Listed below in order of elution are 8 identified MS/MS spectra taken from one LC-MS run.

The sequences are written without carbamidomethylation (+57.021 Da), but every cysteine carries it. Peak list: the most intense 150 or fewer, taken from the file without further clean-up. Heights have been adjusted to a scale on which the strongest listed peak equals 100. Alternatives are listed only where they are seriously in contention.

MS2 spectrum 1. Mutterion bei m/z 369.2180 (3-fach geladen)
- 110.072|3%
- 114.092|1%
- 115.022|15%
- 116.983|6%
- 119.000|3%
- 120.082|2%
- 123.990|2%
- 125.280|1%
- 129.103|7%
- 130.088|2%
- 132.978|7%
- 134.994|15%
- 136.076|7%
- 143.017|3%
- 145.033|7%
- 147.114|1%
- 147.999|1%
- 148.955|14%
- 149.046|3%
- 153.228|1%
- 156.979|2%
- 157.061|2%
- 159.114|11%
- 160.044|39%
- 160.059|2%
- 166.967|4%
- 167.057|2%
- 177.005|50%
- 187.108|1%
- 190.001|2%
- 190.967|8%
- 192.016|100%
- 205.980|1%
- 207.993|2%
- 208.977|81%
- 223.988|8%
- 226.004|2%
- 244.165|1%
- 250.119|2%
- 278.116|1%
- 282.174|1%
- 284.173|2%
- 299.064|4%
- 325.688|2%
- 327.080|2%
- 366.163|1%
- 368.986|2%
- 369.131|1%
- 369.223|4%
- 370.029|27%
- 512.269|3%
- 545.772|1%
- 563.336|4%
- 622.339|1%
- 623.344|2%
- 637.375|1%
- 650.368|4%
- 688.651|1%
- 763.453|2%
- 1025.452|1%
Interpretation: SVGVISPYRK 0.90
Mods: none | Precursor mass error: +2.7 ppm | Share of listed intensity explained: 9% | From protein: Helicase MOV-10 (MOV10, Q9HCE1)
Ion assignments:
* 147.114 = y1 +K
* 563.336 = y4 +PYR
* 282.174 = y4²⁺
* 650.368 = y5 +S
* 325.688 = y5²⁺
* 763.453 = y6 +I
* 187.108 = b2 +SV
* 129.103 = y1-H2O
* 130.088 = y1-NH3
* 159.114 = a2
* 369.223 = precursor³⁺
* 136.076 = imm Y

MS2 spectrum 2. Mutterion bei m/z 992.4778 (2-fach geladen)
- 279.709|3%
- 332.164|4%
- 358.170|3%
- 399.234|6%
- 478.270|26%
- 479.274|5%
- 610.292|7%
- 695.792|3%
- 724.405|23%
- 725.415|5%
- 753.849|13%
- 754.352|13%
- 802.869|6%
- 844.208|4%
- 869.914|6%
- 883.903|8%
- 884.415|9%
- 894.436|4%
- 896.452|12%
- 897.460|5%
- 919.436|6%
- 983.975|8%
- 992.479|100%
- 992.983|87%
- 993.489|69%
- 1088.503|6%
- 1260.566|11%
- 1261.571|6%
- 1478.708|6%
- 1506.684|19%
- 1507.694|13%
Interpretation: LREPLDGDGHESAEPYAK 0.90
Mods: none | Precursor mass error: +3.9 ppm | Share of listed intensity explained: 91% | From protein: Ribonuclease H1 (RNASEH1, O60930)
Ion assignments:
* 478.270 = y4
* 894.436 = y8
* 1088.503 = y10 +GH
* 1260.566 = y12 +GD
* 399.234 = b3 +LRE
* 724.405 = b6 +PLD
* 896.452 = b8 +GD
* 610.292 = b11²⁺ +GHE
* 1506.684 = b14 +SAE
* 753.849 = b14²⁺
* 883.903 = b16²⁺ +PY
* 919.436 = b17²⁺ +A
* 983.975 = precursor-NH3²⁺
* 992.479 = precursor²⁺
* 332.164 = int. PYA
* 479.274 = y4 iso1
* 754.352 = b14²⁺ iso1
* 897.460 = b8 iso1
* 992.983 = precursor²⁺ iso1
* 993.489 = precursor²⁺ iso2
* 1261.571 = y12 iso1
* 1507.694 = b14 iso1

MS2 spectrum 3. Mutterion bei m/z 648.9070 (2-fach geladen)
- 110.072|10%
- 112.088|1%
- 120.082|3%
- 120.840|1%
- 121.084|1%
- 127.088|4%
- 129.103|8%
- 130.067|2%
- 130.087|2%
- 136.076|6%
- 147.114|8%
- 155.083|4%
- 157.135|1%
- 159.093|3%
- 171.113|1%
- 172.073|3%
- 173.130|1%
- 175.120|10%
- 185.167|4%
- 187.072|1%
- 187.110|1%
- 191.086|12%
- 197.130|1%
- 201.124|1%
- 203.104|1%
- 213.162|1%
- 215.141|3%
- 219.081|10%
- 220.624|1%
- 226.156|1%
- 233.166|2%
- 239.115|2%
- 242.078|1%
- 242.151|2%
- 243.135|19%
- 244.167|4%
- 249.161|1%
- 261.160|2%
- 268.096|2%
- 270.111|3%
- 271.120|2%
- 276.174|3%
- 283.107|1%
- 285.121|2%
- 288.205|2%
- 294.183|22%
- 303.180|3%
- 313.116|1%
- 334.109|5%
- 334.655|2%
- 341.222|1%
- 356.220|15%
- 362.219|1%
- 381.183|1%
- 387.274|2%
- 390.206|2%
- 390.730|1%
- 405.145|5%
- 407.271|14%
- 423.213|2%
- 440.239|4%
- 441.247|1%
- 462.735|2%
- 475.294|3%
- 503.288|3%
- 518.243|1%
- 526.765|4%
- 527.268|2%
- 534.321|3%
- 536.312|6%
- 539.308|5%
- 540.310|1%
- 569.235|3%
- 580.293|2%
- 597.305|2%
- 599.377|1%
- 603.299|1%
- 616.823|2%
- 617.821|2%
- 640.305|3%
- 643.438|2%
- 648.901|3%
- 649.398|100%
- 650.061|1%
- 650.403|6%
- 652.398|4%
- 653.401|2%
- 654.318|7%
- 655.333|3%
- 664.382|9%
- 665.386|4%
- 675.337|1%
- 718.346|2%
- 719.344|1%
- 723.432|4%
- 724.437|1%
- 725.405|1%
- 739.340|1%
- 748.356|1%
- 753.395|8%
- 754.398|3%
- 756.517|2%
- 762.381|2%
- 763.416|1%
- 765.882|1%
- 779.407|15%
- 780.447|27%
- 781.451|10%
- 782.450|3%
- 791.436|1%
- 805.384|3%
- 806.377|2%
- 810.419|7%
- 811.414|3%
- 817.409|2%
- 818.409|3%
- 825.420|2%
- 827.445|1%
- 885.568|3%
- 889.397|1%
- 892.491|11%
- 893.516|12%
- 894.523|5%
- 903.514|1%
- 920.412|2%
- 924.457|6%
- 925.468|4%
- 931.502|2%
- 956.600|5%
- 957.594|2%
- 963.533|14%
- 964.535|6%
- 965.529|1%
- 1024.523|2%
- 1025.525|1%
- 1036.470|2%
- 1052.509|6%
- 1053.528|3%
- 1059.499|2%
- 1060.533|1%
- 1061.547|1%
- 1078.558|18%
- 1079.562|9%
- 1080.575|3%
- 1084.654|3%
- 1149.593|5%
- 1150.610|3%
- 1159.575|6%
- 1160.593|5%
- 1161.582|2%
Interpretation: VLQAELKINIR 0.90
Mods: none | Precursor mass error: +5.3 ppm | Share of listed intensity explained: 6% | From protein: Acetyl-CoA carboxylase 1 (ACACA, Q13085)
Ion assignments:
* 175.120 = y1 +R
* 288.205 = y2 +I
* 643.438 = y5 +KIN
* 756.517 = y6 +L
* 885.568 = y7 +E
* 956.600 = y8 +A
* 1084.654 = y9 +Q
* 599.377 = y10²⁺ +L
* 213.162 = b2 +VL
* 341.222 = b3 +Q
* 534.321 = y9-NH3²⁺
* 185.167 = a2
* 112.088 = imm R-NH3
Likely also present: RPLDDGVGNQLGALVHQR/3 at m/z 649.02, with y2 303.180, y3 440.239, y4 539.308, b5 597.305, y5 652.398, y6 723.432, b7 753.395, b8 810.419, b9 924.457

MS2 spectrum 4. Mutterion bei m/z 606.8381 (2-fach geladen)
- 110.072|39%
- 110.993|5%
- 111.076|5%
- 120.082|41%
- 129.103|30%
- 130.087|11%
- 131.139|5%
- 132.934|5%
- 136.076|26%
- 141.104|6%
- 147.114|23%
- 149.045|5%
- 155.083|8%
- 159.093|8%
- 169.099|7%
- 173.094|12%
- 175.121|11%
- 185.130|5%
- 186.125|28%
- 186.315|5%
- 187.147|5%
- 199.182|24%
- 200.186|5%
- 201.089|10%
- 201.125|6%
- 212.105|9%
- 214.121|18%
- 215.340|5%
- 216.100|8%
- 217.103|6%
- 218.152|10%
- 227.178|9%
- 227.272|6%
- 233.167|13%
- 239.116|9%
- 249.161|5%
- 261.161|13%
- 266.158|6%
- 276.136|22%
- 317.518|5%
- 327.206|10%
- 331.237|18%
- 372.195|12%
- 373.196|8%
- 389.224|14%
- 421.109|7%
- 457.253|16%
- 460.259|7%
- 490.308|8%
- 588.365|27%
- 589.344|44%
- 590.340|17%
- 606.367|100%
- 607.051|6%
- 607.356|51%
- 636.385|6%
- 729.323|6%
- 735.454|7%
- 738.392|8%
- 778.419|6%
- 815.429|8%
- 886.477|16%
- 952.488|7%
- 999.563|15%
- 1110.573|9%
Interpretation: NVLAASSIYFK 0.98
Mods: none | Precursor mass error: +5.5 ppm | Share of listed intensity explained: 26%
Ion assignments:
* 147.114 = y1 +K
* 457.253 = y3 +YF
* 815.429 = y7
* 886.477 = y8 +A
* 999.563 = y9 +L
* 214.121 = b2 +NV
* 327.206 = b3 +L
* 129.103 = y1-H2O
* 130.087 = y1-NH3
* 186.125 = a2
* 120.082 = imm F
* 136.076 = imm Y

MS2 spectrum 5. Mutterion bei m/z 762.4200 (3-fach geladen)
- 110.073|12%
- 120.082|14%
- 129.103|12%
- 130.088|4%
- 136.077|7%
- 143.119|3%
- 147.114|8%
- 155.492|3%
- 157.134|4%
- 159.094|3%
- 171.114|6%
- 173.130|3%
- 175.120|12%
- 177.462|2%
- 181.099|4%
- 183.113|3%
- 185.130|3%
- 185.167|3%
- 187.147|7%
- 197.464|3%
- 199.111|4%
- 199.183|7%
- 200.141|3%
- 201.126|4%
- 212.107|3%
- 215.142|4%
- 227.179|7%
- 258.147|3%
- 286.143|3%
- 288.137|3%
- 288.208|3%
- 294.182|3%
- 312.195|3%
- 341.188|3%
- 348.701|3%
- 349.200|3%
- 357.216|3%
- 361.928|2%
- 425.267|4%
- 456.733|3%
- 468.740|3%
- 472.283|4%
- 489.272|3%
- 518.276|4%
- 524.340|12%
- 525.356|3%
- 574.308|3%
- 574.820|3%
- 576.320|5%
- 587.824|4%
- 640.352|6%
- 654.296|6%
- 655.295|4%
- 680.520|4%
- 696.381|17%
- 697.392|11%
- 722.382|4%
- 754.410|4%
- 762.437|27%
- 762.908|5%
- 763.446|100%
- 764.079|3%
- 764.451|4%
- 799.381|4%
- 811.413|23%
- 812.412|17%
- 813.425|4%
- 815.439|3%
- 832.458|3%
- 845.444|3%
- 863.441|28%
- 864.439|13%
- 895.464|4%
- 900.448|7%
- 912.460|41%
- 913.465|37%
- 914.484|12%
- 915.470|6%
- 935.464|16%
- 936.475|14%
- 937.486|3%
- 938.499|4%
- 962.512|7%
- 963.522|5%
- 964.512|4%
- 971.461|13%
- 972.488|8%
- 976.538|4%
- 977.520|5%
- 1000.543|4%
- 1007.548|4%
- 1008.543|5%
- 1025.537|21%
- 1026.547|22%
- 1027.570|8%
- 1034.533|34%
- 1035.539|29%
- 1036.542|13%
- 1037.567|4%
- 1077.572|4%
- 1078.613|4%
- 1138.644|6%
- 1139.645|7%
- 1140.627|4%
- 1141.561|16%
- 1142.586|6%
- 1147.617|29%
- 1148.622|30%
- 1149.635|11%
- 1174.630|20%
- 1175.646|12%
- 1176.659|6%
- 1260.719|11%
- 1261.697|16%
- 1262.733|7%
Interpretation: DSSQVHPLAVLLLTDGDVHIR 0.99
Mods: none | Precursor mass error: +9.0 ppm | Share of listed intensity explained: 43% | From protein: ATP-dependent RNA helicase DHX30 (DHX30, Q7L2E3)
Ion assignments:
* 175.120 = y1 +R
* 288.208 = y2 +I
* 425.267 = y3 +H
* 524.340 = y4 +V
* 696.381 = y6 +GD
* 348.701 = y6²⁺
* 811.413 = y7 +D
* 912.460 = y8 +T
* 456.733 = y8²⁺
* 1025.537 = y9 +L
* 1138.644 = y10 +L
* 654.296 = b6
* 935.464 = b9 +PLA
* 1034.533 = b10 +V
* 1147.617 = b11 +L
* 574.308 = b11²⁺
* 1260.719 = b12 +L
* 1007.548 = y9-H2O
* 815.439 = b16-NH3²⁺
* 110.073 = imm H
* 655.295 = b6 iso1
* 812.412 = y7 iso1
* 913.465 = y8 iso1
* 936.475 = b9 iso1
* 937.486 = b9 iso2
* 1008.543 = y9-H2O iso1
* 1026.547 = y9 iso1
* 1035.539 = b10 iso1
* 1036.542 = b10 iso2
* 1139.645 = y10 iso1
* 1148.622 = b11 iso1
* 1149.635 = b11 iso2

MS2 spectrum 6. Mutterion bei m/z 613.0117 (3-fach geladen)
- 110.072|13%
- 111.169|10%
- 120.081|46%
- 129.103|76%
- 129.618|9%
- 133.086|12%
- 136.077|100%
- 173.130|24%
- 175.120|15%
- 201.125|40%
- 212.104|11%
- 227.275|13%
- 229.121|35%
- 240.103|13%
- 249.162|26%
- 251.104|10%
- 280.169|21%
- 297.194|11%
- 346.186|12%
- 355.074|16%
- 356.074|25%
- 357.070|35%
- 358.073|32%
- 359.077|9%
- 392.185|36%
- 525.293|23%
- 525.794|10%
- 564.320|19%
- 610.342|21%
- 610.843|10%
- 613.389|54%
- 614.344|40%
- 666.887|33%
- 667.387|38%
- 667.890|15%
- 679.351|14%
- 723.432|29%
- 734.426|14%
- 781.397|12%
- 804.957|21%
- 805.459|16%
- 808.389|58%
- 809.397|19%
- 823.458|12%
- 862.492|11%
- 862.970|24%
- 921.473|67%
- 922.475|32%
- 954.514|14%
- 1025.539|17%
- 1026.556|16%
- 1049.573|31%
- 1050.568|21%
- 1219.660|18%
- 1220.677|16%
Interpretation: LDYILGLKIEDFLER 0.99
Mods: none | Precursor mass error: +5.4 ppm | Share of listed intensity explained: 57% | From protein: Small ribosomal subunit protein uS4 (RPS9, P46781)
Ion assignments:
* 175.120 = y1 +R
* 564.320 = y4 +FLE
* 679.351 = y5 +D
* 808.389 = y6 +E
* 921.473 = y7 +I
* 1049.573 = y8 +K
* 525.293 = y8²⁺
* 1219.660 = y10 +GL
* 610.342 = y10²⁺
* 666.887 = y11²⁺ +L
* 723.432 = y12²⁺ +I
* 804.957 = y13²⁺ +Y
* 229.121 = b2 +LD
* 392.185 = b3 +Y
* 823.458 = b14-NH3²⁺
* 201.125 = a2
* 120.081 = imm F
* 136.077 = imm Y
* 525.794 = y8²⁺ iso1
* 610.843 = y10²⁺ iso1
* 667.387 = y11²⁺ iso1
* 667.890 = y11²⁺ iso2
* 805.459 = y13²⁺ iso1
* 809.397 = y6 iso1
* 922.475 = y7 iso1
* 1050.568 = y8 iso1

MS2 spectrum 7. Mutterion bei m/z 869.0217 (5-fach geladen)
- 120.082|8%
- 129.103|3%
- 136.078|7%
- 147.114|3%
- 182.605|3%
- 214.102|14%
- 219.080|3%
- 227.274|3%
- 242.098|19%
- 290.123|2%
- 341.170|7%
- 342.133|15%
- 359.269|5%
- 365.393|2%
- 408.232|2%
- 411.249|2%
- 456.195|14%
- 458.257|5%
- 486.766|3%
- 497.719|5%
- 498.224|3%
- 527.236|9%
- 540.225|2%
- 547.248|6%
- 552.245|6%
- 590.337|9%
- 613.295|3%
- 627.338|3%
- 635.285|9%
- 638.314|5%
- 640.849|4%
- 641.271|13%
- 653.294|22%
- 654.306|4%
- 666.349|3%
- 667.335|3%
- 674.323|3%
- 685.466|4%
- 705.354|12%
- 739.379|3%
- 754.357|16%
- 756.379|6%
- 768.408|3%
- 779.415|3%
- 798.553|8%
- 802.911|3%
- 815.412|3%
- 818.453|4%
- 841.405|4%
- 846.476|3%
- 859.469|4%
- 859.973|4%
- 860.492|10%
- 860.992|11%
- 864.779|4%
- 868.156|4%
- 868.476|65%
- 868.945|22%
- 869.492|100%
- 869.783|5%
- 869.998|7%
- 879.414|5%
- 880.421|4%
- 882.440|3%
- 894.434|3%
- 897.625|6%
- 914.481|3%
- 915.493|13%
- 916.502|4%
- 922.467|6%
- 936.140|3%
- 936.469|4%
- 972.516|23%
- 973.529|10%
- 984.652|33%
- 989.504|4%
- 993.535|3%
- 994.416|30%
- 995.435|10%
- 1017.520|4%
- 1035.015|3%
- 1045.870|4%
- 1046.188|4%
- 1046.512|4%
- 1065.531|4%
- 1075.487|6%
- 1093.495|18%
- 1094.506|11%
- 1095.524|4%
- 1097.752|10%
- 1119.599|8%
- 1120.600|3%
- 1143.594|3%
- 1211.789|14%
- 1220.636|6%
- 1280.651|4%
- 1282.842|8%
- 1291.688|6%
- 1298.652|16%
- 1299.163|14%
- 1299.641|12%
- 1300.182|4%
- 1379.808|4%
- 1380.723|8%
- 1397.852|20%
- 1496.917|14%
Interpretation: HGEEVTPEDVLSAAM[+15.9949]YPDVFAHFKDFTATFGPLDSLNTR 0.90
Mods: oxidation on M15 | Precursor mass error: +8.0 ppm | Share of listed intensity explained: 30% | From protein: Pyruvate carboxylase, mitochondrial (PC, P11498)
Ion assignments:
* 590.337 = y5
* 705.354 = y6 +D
* 818.453 = y7 +L
* 915.493 = y8 +P
* 458.257 = y8²⁺
* 972.516 = y9 +G
* 486.766 = y9²⁺
* 1119.599 = y10 +F
* 1220.636 = y11 +T
* 1291.688 = y12 +A
* 1298.652 = y23²⁺
* 552.245 = b5
* 653.294 = b6 +T
* 994.416 = b9 +PED
* 497.719 = b9²⁺
* 1093.495 = b10 +V
* 547.248 = b10²⁺
* 635.285 = b6-H2O
* 1075.487 = b10-H2O
* 638.314 = b12-H2O²⁺
* 342.133 = int. PED
* 120.082 = imm F
* 136.078 = imm Y
* 498.224 = b9²⁺ iso1
* 916.502 = y8 iso1
* 1094.506 = b10 iso1
* 1120.600 = y10 iso1
* 1299.163 = y23²⁺ iso1

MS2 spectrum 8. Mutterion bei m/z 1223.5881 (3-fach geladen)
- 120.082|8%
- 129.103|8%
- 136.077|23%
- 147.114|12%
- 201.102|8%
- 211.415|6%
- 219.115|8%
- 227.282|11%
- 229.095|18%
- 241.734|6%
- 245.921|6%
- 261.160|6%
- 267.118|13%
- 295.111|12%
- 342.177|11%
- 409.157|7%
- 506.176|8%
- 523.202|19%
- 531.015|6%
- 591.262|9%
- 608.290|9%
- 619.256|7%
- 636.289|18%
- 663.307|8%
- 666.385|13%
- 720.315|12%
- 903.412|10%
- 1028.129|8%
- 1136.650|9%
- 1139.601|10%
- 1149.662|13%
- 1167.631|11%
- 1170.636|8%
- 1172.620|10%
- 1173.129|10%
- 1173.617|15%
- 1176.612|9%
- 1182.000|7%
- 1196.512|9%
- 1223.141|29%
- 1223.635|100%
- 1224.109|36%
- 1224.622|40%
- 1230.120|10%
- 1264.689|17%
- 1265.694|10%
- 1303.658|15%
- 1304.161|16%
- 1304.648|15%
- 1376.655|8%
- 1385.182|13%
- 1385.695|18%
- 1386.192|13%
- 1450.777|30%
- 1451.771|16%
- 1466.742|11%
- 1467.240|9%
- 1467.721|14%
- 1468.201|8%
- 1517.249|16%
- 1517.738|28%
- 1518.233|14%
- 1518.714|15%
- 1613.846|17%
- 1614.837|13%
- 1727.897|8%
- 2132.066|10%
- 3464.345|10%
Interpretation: YMNNITYYFDNVSSTELYSVDQELLKDYIK 0.90
Mods: none | Precursor mass error: +3.9 ppm | Share of listed intensity explained: 52% | From protein: La-related protein 1 (LARP1, Q6PKG0)
Ion assignments:
* 147.114 = y1 +K
* 666.385 = y5
* 1149.662 = y9
* 1264.689 = y10 +D
* 1450.777 = y12 +SV
* 1613.846 = y13 +Y
* 1172.620 = y20²⁺
* 1230.120 = y21²⁺ +D
* 1303.658 = y22²⁺ +F
* 1385.182 = y23²⁺ +Y
* 1466.742 = y24²⁺ +Y
* 1517.249 = y25²⁺ +T
* 295.111 = b2 +YM
* 409.157 = b3 +N
* 523.202 = b4 +N
* 636.289 = b5 +I
* 129.103 = y1-H2O
* 1376.655 = y23-NH3²⁺
* 506.176 = b4-NH3
* 619.256 = b5-NH3
* 720.315 = b6-NH3
* 267.118 = a2
* 608.290 = a5
* 201.102 = int. NN-CO
* 229.095 = int. NN
* 120.082 = imm F
* 136.077 = imm Y
* 1173.129 = y20²⁺ iso1
* 1265.694 = y10 iso1
* 1304.161 = y22²⁺ iso1
* 1385.695 = y23²⁺ iso1
* 1386.192 = y23²⁺ iso2
* 1451.771 = y12 iso1
* 1467.240 = y24²⁺ iso1
* 1517.738 = y25²⁺ iso1
* 1518.233 = y25²⁺ iso2
* 1614.837 = y13 iso1

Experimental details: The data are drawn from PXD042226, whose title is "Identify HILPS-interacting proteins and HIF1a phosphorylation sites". Source species: Homo sapiens. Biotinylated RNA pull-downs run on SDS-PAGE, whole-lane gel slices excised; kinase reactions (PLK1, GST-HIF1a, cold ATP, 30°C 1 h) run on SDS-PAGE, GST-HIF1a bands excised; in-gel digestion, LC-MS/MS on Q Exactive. Experimental condition: material: RNA pull-down eluate; treatment: bait: biotinylated sense HILPS RNA. Digestion: trypsin. Setup: Q Exactive, HCD.